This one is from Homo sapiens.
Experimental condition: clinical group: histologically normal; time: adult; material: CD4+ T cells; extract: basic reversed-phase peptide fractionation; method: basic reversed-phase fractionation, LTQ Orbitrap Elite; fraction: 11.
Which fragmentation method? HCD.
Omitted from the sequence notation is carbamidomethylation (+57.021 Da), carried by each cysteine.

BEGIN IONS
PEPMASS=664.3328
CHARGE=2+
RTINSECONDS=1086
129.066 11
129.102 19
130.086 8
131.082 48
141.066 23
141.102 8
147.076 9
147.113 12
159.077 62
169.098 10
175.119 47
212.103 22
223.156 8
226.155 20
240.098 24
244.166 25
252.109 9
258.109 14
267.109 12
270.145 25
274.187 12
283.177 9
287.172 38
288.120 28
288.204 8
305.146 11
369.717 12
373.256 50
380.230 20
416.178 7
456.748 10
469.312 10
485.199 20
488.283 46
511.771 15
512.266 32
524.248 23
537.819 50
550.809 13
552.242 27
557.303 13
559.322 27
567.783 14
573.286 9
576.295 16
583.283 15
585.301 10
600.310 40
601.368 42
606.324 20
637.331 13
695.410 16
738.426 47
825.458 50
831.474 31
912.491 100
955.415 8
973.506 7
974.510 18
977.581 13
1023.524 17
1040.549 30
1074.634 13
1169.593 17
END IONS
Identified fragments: 912.49 y8; 159.08 b2; 373.26 y3; 825.46 y7; 131.08 a2; 175.12 y1; 738.43 y6; 488.28 y4; 601.37 y5; 512.27 y9-NH3 2+; 1040.55 y9; 288.12 b3; 240.10 int EQ-H2O; 141.07 b2-H2O; 485.20 b5-H2O; 1169.59 y10; 1023.52 y9-NH3; 576.30 y10-H2O 2+; 511.77 y9-H2O 2+; 258.11 int EQ; 274.19 y2; 369.72 y6 2+; 585.30 y10 2+; 456.75 y8 2+; 955.42 b9; 416.18 b4
Peptide call: SAEQSSHIDVVR
Confidence: 99%
Modified residues: none; Calculated mass: 1326.6528 Da; Intensity explained: 55%; Cleavages seen: 10 of 11; Neutral mass: 1326.651 Da